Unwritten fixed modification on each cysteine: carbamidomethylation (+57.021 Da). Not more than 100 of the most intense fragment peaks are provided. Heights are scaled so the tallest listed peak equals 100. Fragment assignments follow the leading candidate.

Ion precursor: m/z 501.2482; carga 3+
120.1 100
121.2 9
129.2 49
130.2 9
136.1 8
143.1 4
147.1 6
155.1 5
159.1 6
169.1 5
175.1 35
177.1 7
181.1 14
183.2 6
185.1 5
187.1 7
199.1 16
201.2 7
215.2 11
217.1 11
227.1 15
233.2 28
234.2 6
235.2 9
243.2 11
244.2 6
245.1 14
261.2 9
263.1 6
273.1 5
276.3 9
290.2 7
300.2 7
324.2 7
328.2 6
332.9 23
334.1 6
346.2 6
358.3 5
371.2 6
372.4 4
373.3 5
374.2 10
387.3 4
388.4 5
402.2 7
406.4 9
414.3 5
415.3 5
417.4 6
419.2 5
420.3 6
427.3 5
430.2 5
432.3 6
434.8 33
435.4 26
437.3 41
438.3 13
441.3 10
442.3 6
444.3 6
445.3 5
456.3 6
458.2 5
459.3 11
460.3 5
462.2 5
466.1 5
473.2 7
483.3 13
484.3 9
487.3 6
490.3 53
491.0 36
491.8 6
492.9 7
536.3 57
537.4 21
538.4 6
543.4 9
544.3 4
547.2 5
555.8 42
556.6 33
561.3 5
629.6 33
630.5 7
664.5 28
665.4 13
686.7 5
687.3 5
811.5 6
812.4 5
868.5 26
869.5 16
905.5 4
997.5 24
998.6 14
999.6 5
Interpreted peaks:
| m/z | ion |
|---|---|
| 175.1 | y1 +R |
| 290.2 | y2 +D |
| 437.3 | y3 +F |
| 536.3 | y4 +V |
| 664.5 | y5 +K |
| 332.9 | y5++ |
| 811.5 | y6 +F |
| 406.4 | y6++ |
| 868.5 | y7 +G |
| 434.8 | y7++ |
| 997.5 | y8 +E |
| 555.8 | y9++ +I |
| 629.6 | y10++ +F |
| 245.1 | b2 +ED |
| 346.2 | b6++ |
| 273.1 | y2-NH3 |
| 419.2 | y3-H2O |
| 490.3 | y8-H2O++ |
| 227.1 | b2-H2O |
| 374.2 | b3-H2O |
| 217.1 | a2 |
| 120.1 | imm. F |
| 438.3 | y3 M+1 |
| 537.4 | y4 M+1 |
| 665.4 | y5 M+1 |
| 869.5 | y7 M+1 |
| 998.6 | y8 M+1 |
First choice: EDFIEGFKVFDR (0.99)
Molecular formula: C70H100N16O21 | Monoisotopic mass: 1500.7249 Da | Precursor error: -1.4 ppm | Bonds covered: 10 of 11 | Protein's organism: Exaiptasia diaphana | Measured neutral mass: 1500.723 Da | Order not shown by the fragments: E1-D2

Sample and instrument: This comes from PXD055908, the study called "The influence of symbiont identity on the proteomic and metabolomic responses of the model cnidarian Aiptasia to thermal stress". Material from Exaiptasia diaphana was analysed. Conditions of this sample: material: host tissue fraction (symbionts removed). Digestion of the proteins employed trypsin. MS instrument: Orbitrap Fusion Lumos | fragmentation: HCD. Fragment tolerance: 0.5 m/z.